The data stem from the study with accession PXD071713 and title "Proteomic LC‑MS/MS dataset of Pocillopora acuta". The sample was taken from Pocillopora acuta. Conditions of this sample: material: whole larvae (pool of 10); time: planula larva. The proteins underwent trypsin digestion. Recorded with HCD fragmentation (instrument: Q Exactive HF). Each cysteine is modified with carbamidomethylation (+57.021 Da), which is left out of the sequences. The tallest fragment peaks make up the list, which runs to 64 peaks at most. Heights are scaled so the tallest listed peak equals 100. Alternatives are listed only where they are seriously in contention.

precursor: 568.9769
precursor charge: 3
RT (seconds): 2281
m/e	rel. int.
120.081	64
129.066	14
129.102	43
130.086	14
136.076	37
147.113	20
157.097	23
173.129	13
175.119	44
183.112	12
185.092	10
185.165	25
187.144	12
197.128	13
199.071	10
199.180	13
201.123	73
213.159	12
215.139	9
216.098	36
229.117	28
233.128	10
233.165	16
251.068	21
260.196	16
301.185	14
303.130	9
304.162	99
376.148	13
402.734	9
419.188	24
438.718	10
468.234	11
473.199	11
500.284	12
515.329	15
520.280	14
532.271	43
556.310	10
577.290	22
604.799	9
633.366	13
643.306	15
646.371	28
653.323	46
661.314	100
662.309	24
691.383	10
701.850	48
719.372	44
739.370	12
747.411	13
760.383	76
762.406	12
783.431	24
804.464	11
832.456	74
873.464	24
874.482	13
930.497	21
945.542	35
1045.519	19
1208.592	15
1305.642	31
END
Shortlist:
* AAGLKDYLLVELDER (0.99)
Calculated monoisotopic mass: 1703.9094 Da
Explained intensity: 40%
Source protein: Glutaredoxin-2, mitochondrial (pdam_00015247, A0A3M6UI22)
Residues: 69-83
Neutral mass: 1703.909 Da
Stretches of unproven order: A1-D6
Peak labels: 661.314 [y5] | 304.162 [y2] | 760.383 [y6] | 832.456 [b8] | 719.372 [b7] | 175.119 [y1] | 532.271 [y4] | 136.076 [Imm-Y] | 945.542 [b9] | 419.188 [y3] | 873.464 [y7] | 643.306 [y5-18] | 520.280 [int LKDY] | 804.464 [a8] | 556.310 [b6]